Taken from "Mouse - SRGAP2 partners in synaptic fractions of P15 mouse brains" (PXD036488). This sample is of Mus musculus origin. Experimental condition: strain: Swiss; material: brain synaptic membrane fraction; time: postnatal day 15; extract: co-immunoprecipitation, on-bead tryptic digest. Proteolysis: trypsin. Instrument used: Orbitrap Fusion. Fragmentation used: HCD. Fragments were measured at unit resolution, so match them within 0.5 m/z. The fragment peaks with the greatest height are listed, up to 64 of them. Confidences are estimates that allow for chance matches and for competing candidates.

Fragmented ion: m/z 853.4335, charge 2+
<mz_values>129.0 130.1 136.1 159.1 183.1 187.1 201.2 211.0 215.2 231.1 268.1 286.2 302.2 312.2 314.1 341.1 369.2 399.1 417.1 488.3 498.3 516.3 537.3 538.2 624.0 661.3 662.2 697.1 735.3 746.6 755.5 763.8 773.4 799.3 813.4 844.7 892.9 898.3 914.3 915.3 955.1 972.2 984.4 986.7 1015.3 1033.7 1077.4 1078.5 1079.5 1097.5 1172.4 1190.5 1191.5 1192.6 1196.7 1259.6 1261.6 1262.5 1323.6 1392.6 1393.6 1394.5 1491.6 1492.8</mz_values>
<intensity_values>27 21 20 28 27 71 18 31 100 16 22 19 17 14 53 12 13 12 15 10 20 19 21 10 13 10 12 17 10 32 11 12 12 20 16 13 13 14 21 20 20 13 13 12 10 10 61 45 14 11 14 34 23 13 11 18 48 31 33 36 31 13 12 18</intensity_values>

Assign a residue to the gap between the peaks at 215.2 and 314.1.
The match is valine (V): gap 98.9, residue mass 99.1.

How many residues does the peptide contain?
Its length is 14 residues.

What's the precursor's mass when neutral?
M = (m/z − 1.00728) × 2 = 1704.852 Da.

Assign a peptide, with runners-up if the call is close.
TLVMAIYDFDRFSK (0.99)

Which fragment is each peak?
129.0 y1-H2O | 136.1 Y immonium | 187.1 a2 | 215.2 b2 | 286.2 a3 | 314.1 b3 | 417.1 a4 | 488.3 a5 | 498.3 b5-H2O | 516.3 b5 | 537.3 y4 | 538.2 y4 isotope | 697.1 y11(2+) | 746.6 y12(2+) | 799.3 y6 | 914.3 y7 | 1077.4 y8 | 1078.5 y8 isotope | 1190.5 y9 | 1191.5 y9 isotope | 1261.6 y10 | 1262.5 y10 isotope | 1392.6 y11 | 1393.6 y11 isotope | 1491.6 y12

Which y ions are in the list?
y4, y6, y7, y8, y9, y10, y11 and y12.

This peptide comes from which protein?
Synaptotagmin-2 (Syt2, P46097), residues 224 to 237 (other genes whose proteins hold it: 1).

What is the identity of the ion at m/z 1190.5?
The m/z 1190.5 peak is y9, meaning the last 9 residues (IYDFDRFSK), charge 1+.